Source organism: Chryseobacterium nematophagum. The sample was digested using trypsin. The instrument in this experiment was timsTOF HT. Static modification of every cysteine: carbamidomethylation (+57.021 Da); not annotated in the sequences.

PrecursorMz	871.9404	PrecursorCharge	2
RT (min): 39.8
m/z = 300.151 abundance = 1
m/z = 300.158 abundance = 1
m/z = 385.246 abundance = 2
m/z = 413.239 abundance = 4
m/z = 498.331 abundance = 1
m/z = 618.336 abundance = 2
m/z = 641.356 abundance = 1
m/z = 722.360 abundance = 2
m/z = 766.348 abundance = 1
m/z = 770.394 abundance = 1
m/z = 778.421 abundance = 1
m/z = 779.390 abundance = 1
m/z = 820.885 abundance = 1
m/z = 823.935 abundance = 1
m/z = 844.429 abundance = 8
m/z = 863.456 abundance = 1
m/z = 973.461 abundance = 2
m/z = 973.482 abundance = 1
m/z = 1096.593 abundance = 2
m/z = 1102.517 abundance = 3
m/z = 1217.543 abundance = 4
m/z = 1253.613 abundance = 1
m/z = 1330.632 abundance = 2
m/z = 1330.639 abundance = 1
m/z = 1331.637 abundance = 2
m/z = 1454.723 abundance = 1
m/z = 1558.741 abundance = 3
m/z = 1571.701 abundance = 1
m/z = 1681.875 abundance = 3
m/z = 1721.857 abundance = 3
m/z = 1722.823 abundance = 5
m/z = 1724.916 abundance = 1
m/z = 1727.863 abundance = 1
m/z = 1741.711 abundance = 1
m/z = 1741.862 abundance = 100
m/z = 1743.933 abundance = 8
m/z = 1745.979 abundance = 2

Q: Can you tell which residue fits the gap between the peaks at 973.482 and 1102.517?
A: They sit 129.035 apart, and that matches glutamate (E) (residue mass 129.043).

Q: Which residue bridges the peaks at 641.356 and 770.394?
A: Difference 129.038, in line with glutamate (E) (residue mass 129.043).

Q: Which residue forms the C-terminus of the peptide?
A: K, lysine.

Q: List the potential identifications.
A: AIDLIDEEPEWREK (confidence 99%)

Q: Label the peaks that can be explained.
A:
mz,ion
618.34,y4
844.43,y6
973.48,y7
1102.52,y8
1217.54,y9
1330.63,y10
722.36,y11^2
1558.74,y12
300.16,b3
413.24,b4
641.36,b6
770.39,b7
385.25,a4
1331.64,y10 M+1

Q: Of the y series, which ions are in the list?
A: y4, y6, y7, y8, y9, y10, y11 and y12.

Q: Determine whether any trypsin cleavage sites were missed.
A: Missed sites: 1, after R12.